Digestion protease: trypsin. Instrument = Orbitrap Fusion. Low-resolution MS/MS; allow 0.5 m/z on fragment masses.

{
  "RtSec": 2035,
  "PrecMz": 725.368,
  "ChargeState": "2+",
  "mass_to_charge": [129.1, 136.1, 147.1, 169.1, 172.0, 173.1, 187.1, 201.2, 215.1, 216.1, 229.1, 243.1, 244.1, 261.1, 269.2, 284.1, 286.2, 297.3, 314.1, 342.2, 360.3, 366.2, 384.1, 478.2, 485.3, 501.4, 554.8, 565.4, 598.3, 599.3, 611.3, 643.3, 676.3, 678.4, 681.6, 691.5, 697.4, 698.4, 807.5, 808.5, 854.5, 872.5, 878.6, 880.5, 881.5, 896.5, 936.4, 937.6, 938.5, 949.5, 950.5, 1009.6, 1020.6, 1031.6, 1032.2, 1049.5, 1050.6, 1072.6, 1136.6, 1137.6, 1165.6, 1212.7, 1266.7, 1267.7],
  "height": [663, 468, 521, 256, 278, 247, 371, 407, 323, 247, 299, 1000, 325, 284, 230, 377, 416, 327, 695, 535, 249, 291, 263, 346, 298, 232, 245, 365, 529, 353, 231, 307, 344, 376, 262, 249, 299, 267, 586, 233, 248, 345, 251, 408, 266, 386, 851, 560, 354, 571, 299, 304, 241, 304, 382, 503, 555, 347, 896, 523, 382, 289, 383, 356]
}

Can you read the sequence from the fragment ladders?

Given a precursor m/z of 725.368 and a charge of 2+, the neutral mass equals 1448.721 Da.

From a start of water plus a proton (19.018), the y ions read from the C-terminal end:
y1 147.1: +128.1 = K/Q
y? 478.2: +331.1 = an unread stretch
y? 565.4: +87.2 = S
y? 678.4: +113.0 = L/I
y? 807.5: +129.1 = E
y? 936.4: +128.9 = E
y? 1049.5: +113.1 = L/I
y? 1136.6: +87.1 = S
Remaining mass between the last y ion and MH+: 313.1 = an unread stretch

b ladder, starting at 1.007 for a proton, read from the N-terminus:
b? 129.1: +128.1 = a mass that would fit K/Q, or A + G
b? 243.1: +114.0 = N
b? 314.1: +71.0 = A
b? 643.3: +329.2 = an unread stretch

Result: <gap 128.1>NASLEELS<gap 331.1>(K/Q), incomplete where a mass is shown. L = Leu or Ile.

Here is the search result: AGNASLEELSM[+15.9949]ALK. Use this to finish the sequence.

128.1: AG, 128.059 by calculation
331.1: M[+15.9949]AL, 331.157 by calculation
Whole peptide: calculated 1448.718 Da, measured 1448.721.

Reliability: 0.99
Ion assignments:
129.1: b2
147.1: y1
215.1: a3
243.1: b3
286.2: a4
314.1: b4
384.1: b5-NH3
478.2: y4
565.4: y5
643.3: b7
678.4: y6
807.5: y7
808.5: y7 13C
936.4: y8
937.6: y8 13C
1049.5: y9
1136.6: y10
1137.6: y10 13C